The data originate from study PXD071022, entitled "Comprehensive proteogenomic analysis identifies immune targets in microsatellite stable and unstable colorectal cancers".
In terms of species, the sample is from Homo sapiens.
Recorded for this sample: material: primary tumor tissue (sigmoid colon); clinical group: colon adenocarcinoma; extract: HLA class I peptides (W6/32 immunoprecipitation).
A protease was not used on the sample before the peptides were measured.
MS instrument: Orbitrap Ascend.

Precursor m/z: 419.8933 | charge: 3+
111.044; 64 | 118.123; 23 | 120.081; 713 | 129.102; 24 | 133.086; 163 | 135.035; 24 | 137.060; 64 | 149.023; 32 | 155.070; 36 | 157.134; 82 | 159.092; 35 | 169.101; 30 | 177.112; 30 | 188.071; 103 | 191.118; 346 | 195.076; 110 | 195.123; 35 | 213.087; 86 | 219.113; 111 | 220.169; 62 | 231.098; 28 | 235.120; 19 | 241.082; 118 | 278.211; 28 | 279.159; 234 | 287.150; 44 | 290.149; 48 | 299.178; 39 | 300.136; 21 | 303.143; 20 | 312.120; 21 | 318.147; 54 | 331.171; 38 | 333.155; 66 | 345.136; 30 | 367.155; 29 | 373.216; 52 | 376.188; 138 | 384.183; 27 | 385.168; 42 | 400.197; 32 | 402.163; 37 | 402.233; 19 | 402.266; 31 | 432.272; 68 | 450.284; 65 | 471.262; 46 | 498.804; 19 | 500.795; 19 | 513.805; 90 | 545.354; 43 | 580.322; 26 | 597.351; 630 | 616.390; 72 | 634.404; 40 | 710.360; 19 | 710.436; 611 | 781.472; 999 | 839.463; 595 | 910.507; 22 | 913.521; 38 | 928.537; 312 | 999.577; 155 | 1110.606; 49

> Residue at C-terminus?
Phenylalanine [F].

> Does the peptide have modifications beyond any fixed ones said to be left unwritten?
No, nothing to report.

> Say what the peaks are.
ion	m/z
y3 +RKF	450.284
y4 +F	597.351
y4++	299.178
y5 +I	710.436
y6 +A	781.472
y7 +F	928.537
y8 +A	999.577
y3-H2O	432.272
y4-NH3	580.322
y9-H2O	1110.606
b2-H2O	241.082
b3-H2O	312.120
a2	231.098
internal AF-CO	191.118
internal AF	219.113
internal AFA	290.149
internal IFRK	545.354
imm. F	120.081

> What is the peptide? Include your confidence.
EEAFAIFRKF, probability 99%

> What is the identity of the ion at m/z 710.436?
mz=710.436; ion=y5; description=the last 5 residues (IFRKF), charge 1+

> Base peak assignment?
Identity of m/z 781.472: y6 - the last 6 residues (AIFRKF), charge 1+.

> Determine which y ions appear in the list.
y3, y4, y5, y6, y7 and y8.

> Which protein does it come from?
Clathrin heavy chain 1 (CLTC, Q00610), residues 1066 to 1075.